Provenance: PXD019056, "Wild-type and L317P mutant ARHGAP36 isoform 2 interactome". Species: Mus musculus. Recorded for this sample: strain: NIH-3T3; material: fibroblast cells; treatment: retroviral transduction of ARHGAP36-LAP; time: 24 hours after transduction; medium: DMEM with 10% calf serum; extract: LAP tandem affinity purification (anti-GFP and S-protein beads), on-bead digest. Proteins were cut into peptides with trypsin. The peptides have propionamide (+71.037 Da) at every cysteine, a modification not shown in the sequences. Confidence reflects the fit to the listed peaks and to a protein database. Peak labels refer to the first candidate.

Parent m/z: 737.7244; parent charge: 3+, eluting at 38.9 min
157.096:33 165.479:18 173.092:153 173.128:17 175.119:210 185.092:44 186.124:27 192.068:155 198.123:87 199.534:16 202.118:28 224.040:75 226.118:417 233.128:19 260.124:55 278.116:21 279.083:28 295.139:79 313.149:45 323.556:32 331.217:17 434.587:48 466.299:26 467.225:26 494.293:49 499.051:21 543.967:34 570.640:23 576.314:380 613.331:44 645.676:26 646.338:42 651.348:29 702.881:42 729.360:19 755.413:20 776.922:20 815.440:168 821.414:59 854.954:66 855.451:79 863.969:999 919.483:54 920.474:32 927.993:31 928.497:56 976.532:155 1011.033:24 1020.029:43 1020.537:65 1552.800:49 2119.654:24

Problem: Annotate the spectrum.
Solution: 863.969 [y15 2+]; 226.118 [int PQ]; 175.119 [y1]; 815.440 [y14 2+]; 976.532 [y17 2+]; 173.092 [b2]; 198.123 [int PQ-CO]; 855.451 [y15-NH3 2+]; 295.139 [int SPQ-H2O]; 854.954 [y15-H2O 2+]; 1020.537 [y18 2+ M+1]; 821.414 [y7]; 928.497 [y16 2+ M+1]; 260.124 [b3]; 919.483 [y16-NH3 2+]; 313.149 [int SPQ]; 185.092 [int SP]; 1020.029 [y18 2+]; 646.338 [y11 2+]; 702.881 [y12 2+]; 157.096 [int SP-CO]; 920.474 [b9]; 927.993 [y16 2+]; 651.348 [y17 3+]; 202.118 [y3 2+]; 467.225 [b5-H2O]; 1011.033 [y18-H2O 2+]

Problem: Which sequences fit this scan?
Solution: TASPQPPQLSNLRPPSHIDR (confidence 99%)